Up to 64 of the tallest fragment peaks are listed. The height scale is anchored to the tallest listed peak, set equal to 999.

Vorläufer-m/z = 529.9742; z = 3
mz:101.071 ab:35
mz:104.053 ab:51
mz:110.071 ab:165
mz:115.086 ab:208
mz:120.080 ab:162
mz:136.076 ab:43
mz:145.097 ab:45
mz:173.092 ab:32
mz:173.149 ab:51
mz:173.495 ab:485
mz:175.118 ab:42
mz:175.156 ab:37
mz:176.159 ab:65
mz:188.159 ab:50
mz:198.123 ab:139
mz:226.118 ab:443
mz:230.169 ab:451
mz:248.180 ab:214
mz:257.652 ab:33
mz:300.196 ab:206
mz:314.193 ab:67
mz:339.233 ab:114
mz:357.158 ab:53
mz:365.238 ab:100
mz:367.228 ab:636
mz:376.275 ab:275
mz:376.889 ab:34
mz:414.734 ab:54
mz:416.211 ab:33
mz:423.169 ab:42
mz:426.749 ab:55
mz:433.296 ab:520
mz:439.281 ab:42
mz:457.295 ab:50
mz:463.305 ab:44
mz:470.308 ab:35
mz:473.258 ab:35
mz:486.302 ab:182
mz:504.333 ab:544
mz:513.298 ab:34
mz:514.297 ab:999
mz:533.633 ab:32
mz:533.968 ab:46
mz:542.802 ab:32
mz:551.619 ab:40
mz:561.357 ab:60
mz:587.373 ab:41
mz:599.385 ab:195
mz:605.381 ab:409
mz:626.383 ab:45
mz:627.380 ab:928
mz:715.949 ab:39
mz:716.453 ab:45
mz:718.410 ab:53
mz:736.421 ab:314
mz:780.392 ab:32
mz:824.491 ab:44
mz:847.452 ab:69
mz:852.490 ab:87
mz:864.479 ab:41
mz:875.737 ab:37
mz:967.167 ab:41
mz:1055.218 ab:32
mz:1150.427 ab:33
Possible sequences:
- (tmt)-HFIPQMTAGK(tmt), almost certain
Modified residues: a TMT 6/10/11-plex tag on the N-terminus and a TMT 6/10/11-plex tag on K10
Calculated mass: 1586.9009 Da
Mass error: -0.1 ppm
Bonds covered: 9 of 9
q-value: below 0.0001
Measured neutral mass: 1586.901 Da
Residues the ladder does not order: none
Fragment assignments: imm. Q (101.071), imm. M (104.053), imm. H (110.071), imm. F (120.080), int TA-CO (145.097), int TA (173.092), int PQ-CO (198.123), int PQ (226.118), whole tag (230.169), b2++ (257.652), b3++ (314.193), a1 (339.233), int PQM (357.158), b1 (367.228), y1 (376.275), b5++ (426.749), y2 (433.296), a2 (486.302), y3 (504.333), b2 (514.297), y4-H2O (587.373), a3 (599.385), y4 (605.381), b3 (627.380), y5-H2O (718.410), y5 (736.421), a5 (824.491), y6-NH3 (847.452), b5 (852.490), y6 (864.479)

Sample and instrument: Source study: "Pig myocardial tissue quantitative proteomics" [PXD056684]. Source species: Sus scrofa domesticus. Conditions of this sample: strain: Large White; material: myocardial tissue. The digesting enzyme was trypsin. Fragmentation: HCD; instrument: Orbitrap Fusion.